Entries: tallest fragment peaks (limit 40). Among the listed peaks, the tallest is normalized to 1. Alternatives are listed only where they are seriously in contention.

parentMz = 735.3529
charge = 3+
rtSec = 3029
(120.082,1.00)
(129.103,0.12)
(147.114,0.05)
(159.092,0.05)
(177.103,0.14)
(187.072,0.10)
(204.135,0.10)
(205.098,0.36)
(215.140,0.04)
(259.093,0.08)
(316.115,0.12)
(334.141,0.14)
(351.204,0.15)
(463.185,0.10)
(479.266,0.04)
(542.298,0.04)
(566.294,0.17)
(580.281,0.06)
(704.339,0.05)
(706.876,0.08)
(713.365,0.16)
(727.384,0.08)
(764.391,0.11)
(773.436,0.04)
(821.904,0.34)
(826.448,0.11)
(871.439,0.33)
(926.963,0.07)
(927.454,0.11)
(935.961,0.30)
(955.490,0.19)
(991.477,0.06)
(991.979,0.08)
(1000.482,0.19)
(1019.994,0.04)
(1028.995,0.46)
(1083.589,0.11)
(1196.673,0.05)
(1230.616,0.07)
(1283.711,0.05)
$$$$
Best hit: FGEEVDDESLKELFSQFGK (very strong)
Molecular formula: C99H146N22O35 | Precursor error: +2.2 ppm | Taxon: Homo sapiens | Measured neutral mass: 2203.037 Da | Order not shown by the fragments: none
Peak identities: 120.082 F immonium, 129.103 y1-H2O, 147.114 y1, 177.103 a2, 187.072 internal-GE, 204.135 y2, 205.098 b2, 259.093 internal-EE, 316.115 internal-GEE, 334.141 b3, 351.204 y3, 463.185 b4, 479.266 y4, 542.298 y9++, 566.294 y5, 706.876 y12++, 713.365 y6, 764.391 y13++, 821.904 y14++, 826.448 y7, 871.439 y15++, 926.963 y16-H2O++, 927.454 y16-NH3++, 935.961 y16++, 955.490 y8, 991.477 y17-H2O++, 991.979 y17-H2O++ 13C, 1000.482 y17++, 1019.994 y18-H2O++, 1028.995 y18++, 1083.589 y9, 1196.673 y10, 1283.711 y11

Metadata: The specimen is from Homo sapiens. MS2 fragmentation method: HCD.